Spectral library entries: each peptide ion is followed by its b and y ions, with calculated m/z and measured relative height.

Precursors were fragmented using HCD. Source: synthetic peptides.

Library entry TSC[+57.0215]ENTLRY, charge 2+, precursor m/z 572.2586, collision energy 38
182.081 (10) [y1],
189.087 (40) [b2],
276.661 (1) [y4++],
338.182 (52) [y2],
349.118 (5) [b3],
451.266 (38) [y3],
478.219 (4) [y7++],
481.722 (1) [b8++],
552.314 (47) [y4],
592.203 (2) [b5],
666.357 (100) [y5],
795.400 (88) [y6],
955.430 (72) [y7],
962.436 (1) [b8],
1042.462 (22) [y8]

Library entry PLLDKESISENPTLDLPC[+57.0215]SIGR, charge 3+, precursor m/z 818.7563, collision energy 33
175.119 (8) [y1],
211.144 (20) [b2],
232.140 (6) [y2],
324.228 (5) [b3],
345.174 (17) [y6++],
345.224 (3) [y3],
401.716 (2) [y7++],
432.257 (5) [y4],
439.255 (10) [b4],
556.795 (2) [b10++],
567.350 (4) [b5],
592.287 (8) [y5],
613.817 (6) [b11++],
614.821 (12) [y11++],
689.340 (100) [y6],
696.393 (8) [b6],
783.425 (6) [b7],
802.424 (36) [y7],
826.923 (3) [b15++],
896.509 (11) [b8],
917.451 (50) [y8],
983.541 (2) [b9],
1030.535 (28) [y9],
1112.583 (8) [b10],
1131.583 (14) [y10],
1226.626 (14) [b11],
1228.635 (25) [y11],
1342.678 (3) [y12]

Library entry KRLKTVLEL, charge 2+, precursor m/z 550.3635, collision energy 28
132.102 (4) [y1],
261.145 (7) [y2],
285.203 (2) [b2],
314.219 (1) [b5++],
363.753 (5) [b6++],
374.229 (5) [y3],
398.287 (2) [b3],
420.295 (38) [b7++],
484.816 (100) [b8++],
486.316 (1) [y8++],
526.382 (6) [b4],
627.430 (3) [b5],
726.498 (20) [b6],
815.524 (1) [y7],
839.583 (32) [b7],
968.625 (4) [b8]

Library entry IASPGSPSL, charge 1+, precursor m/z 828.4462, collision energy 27
316.187 (34) [y3],
403.219 (7) [y4],
513.267 (14) [b6],
557.293 (100) [y6],
644.325 (34) [y7]

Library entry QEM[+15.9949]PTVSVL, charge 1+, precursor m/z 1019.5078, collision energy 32
258.108 (50) [b2],
405.144 (100) [b3],
603.244 (11) [b5],
615.371 (52) [y6],
702.313 (17) [b6],
762.407 (8) [y7],
789.345 (10) [b7]

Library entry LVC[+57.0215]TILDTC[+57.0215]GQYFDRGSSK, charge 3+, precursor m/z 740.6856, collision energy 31
147.113 (7) [y1],
213.160 (49) [b2],
234.145 (10) [y2],
267.653 (3) [y5++],
321.177 (4) [y3],
325.167 (1) [y6++],
373.190 (21) [b3],
378.198 (6) [y4],
474.238 (10) [b4],
480.233 (2) [y8++],
534.299 (25) [y5],
544.262 (1) [y9++],
572.773 (4) [y10++],
587.322 (3) [b5],
649.326 (13) [y6],
652.788 (15) [y11++],
703.312 (47) [y12++],
760.825 (58) [y13++],
796.395 (17) [y7],
817.367 (100) [y14++],
873.909 (55) [y15++],
924.433 (47) [y16++],
950.440 (5) [b16++],
959.458 (24) [y8],
1004.449 (75) [y17++],
1053.983 (9) [y18++],
1087.517 (5) [y9],
1144.538 (20) [y10],
1304.569 (11) [y11],
1405.616 (11) [y12],
1520.643 (10) [y13],
1633.728 (6) [y14]

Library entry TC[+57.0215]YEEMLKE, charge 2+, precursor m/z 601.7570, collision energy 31
148.060 (9) [y1],
262.086 (80) [b2],
276.155 (61) [y2],
389.239 (22) [y3],
425.149 (8) [b3],
520.280 (16) [y4],
551.233 (9) [y8++],
554.192 (8) [b4],
649.323 (23) [y5],
683.234 (9) [b5],
778.365 (30) [y6],
814.275 (5) [b6],
927.359 (2) [b7],
941.428 (100) [y7],
1101.459 (10) [y8]

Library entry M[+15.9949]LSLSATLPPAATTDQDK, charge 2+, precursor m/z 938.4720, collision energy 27
147.113 (1) [y1],
261.127 (9) [b2],
348.159 (4) [b3],
461.243 (2) [b4],
548.275 (3) [b5],
606.273 (2) [y5],
619.312 (2) [b6],
707.321 (1) [y6],
720.360 (5) [b7],
778.358 (3) [y7],
833.444 (6) [b8],
946.448 (5) [y9],
1043.500 (100) [y10],
1156.584 (9) [y11],
1257.632 (10) [y12],
1328.669 (6) [y13],
1415.701 (7) [y14],
1528.785 (1) [y15]

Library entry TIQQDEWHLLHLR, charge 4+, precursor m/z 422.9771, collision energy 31
175.119 (42) [y1],
213.135 (18) [y3++],
215.139 (20) [b2],
269.677 (6) [y4++],
288.203 (27) [y2],
325.528 (4) [y7+++],
326.219 (12) [y5++],
343.198 (3) [b3],
394.748 (71) [y6++],
406.884 (4) [y9+++],
425.262 (72) [y3],
487.788 (35) [y7++],
538.346 (100) [y4],
552.309 (9) [y8++],
609.823 (44) [y9++],
651.430 (93) [y5],
673.852 (4) [y10++],
788.489 (38) [y6],
974.568 (5) [y7]

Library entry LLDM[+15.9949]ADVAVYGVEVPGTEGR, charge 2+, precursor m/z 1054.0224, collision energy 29
175.119 (2) [y1],
227.175 (1) [b2],
232.140 (8) [y2],
342.202 (6) [b3],
361.183 (1) [y3],
489.238 (4) [b4],
519.252 (3) [y5],
560.275 (6) [b5],
616.305 (100) [y6],
675.302 (13) [b6],
715.373 (19) [y7],
774.370 (11) [b7],
844.416 (24) [y8],
845.407 (19) [b8],
943.484 (9) [y9],
944.476 (14) [b9],
1000.506 (51) [y10],
1107.539 (4) [b10],
1163.569 (77) [y11],
1164.561 (18) [b11],
1262.638 (38) [y12],
1263.629 (9) [b12],
1333.675 (60) [y13],
1392.672 (3) [b13],
1432.743 (12) [y14],
1547.770 (13) [y15],
1618.807 (5) [y16]

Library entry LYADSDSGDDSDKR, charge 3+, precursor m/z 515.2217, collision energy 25
152.111 (1) [y2++],
175.119 (1) [y1],
253.140 (1) [y4++],
277.155 (12) [b2],
303.214 (5) [y2],
310.654 (1) [y5++],
348.192 (2) [b3],
368.167 (1) [y6++],
396.678 (1) [y7++],
418.241 (1) [y3],
440.194 (3) [y8++],
463.219 (1) [b4],
497.707 (2) [y9++],
505.273 (1) [y4],
541.223 (11) [y10++],
550.251 (1) [b5],
598.737 (15) [y11++],
620.300 (1) [y5],
634.255 (100) [y12++],
715.787 (26) [y13++],
735.327 (1) [y6],
752.310 (1) [b7],
792.348 (2) [y7],
879.380 (2) [y8],
924.358 (1) [b9],
994.407 (1) [y9],
1081.439 (1) [y10],
1196.466 (1) [y11],
1241.444 (1) [b12]

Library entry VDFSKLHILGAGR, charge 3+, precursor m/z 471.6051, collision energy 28
175.119 (13) [y1],
215.103 (27) [b2],
303.178 (4) [y3],
360.199 (45) [y4],
362.217 (6) [y7++],
414.224 (10) [b7++],
470.766 (8) [b8++],
473.283 (61) [y5],
482.806 (10) [y9++],
526.322 (39) [y10++],
527.308 (10) [b9++],
586.367 (17) [y6],
591.338 (10) [b11++],
599.856 (88) [y11++],
657.370 (100) [y12++],
723.426 (20) [y7],
827.441 (16) [b7],
836.510 (7) [y8]